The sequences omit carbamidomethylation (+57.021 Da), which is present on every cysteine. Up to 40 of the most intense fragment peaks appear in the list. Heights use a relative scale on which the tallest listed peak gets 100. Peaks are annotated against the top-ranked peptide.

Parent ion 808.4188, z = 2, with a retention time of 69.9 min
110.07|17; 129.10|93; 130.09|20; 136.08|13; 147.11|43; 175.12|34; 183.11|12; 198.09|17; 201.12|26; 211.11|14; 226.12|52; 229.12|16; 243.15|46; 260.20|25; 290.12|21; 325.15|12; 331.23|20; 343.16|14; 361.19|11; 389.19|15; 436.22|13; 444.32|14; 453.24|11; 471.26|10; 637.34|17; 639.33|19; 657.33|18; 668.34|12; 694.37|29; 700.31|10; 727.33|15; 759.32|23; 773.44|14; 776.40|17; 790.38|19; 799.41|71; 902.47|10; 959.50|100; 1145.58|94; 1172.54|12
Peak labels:
129.10	y1-H2O
130.09	y1-NH3
147.11	y1
201.12	a2
211.11	b2-H2O
229.12	b2
243.15	int(NK)
260.20	y2
325.15	b3-H2O
331.23	y3
343.16	b3
444.32	y4
453.24	b4-H2O
471.26	b4
637.34	y11++
639.33	b5-H2O
657.33	b5
694.37	y12++
773.44	y7
799.41	parent-H2O++
902.47	y8
959.50	y9
1145.58	y10
1172.54	b10
First choice: EVNKWGEAEELALK
Estimated confidence: 99%
Modifications: none; Monoisotopic mass: 1614.8253 Da; Bonds covered: 10 of 13; Neutral mass: 1614.823 Da; Order taken from the database: E1-V2, A8-E10

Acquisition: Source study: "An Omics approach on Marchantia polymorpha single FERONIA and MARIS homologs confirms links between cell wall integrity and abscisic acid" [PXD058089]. This one is from Marchantia polymorpha. The sample: run type: fraction series; material: thallus with rhizoids; pooled conditions: Tak-1, Tak-2, Mpfer-1, Mpmri-1; extract: strong cation exchange fractionation; fraction: SCX fraction 8. The protease used was trypsin. Instrument: Q Exactive Plus, HCD.